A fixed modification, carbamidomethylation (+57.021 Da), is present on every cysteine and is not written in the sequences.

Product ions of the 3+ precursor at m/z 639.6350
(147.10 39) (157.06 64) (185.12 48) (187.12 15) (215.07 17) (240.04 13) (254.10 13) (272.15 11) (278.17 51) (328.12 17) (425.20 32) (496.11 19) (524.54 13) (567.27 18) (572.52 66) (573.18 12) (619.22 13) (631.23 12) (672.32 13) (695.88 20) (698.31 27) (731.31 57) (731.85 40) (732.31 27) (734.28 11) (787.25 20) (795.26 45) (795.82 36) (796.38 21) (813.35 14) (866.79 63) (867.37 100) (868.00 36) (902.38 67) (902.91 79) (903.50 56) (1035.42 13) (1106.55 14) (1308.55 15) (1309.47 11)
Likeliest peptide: LAE(me)QAERYEDMAAFMK, high
Formula: C83H129N21O27S2
Matched intensity: 50%
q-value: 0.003
Species: Homo sapiens
Neutral mass: 1915.883 Da
Marked peaks: 147.10 = y1 | 157.06 = a2 | 185.12 = b2 | 278.17 = y2 | 328.12 = b3 | 425.20 = y3 | 496.11 = y4 | 567.27 = y5 | 631.23 = y10^2 | 695.88 = y11^2 | 698.31 = y6 | 731.31 = y12^2 | 795.26 = y13^2 | 813.35 = y7 | 867.37 = y14^2 | 902.38 = y15^2

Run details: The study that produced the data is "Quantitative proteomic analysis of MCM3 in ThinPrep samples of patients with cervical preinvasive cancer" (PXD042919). The sample under study is from Homo sapiens. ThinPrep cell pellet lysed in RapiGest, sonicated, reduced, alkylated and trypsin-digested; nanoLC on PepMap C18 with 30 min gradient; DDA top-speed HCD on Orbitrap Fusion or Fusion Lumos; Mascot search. Proteolysis: trypsin. The fragment scans are low resolution (about ±0.5 m/z).